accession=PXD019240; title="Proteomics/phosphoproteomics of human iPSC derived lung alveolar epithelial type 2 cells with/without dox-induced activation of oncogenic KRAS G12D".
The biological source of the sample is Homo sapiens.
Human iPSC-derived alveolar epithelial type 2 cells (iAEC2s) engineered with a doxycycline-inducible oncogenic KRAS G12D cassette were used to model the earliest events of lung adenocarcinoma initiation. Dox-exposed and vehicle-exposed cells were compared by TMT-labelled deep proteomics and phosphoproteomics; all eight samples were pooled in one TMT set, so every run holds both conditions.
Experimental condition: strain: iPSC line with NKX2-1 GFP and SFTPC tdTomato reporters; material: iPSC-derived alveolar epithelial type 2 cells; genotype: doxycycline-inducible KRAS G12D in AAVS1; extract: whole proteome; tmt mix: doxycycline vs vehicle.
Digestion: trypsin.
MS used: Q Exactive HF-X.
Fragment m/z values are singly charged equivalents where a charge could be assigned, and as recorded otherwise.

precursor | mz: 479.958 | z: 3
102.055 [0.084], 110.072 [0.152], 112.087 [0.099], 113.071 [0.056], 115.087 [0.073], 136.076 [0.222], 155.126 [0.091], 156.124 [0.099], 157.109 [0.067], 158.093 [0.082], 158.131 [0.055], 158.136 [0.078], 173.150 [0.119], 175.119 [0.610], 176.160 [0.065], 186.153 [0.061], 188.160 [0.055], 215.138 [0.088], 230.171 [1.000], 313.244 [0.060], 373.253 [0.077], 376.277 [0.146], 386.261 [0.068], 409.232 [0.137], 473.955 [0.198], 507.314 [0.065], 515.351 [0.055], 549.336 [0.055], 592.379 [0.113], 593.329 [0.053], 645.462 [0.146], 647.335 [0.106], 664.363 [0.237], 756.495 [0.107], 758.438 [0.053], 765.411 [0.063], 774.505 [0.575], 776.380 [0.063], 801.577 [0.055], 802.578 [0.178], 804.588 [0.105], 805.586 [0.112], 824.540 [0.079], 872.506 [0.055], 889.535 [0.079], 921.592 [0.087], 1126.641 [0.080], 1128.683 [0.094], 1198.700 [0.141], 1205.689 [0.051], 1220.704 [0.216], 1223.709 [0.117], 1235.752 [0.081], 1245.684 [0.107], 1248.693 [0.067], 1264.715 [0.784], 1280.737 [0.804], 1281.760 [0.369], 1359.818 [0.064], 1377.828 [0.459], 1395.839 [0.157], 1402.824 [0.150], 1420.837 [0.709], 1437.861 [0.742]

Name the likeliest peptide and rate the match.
{"[TMT6plex]-YRDELK[TMT6plex]R": "confident"}

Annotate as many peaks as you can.
Imm-E at 102.055, Imm-R-NH3 at 112.087, Imm-Y at 136.076, y1-H2O at 157.109, y1-NH3 at 158.093, y1 at 175.119, intact tag at 230.171, p-H2O+++ at 473.955, y2-NH3 at 515.351, b2 at 549.336, y3 at 645.462, b3-NH3 at 647.335, b3 at 664.363, y4-H2O at 756.495, y4 at 774.505, b4-NH3 at 776.380, y5-NH3 at 872.506, y5 at 889.535, p at 1437.861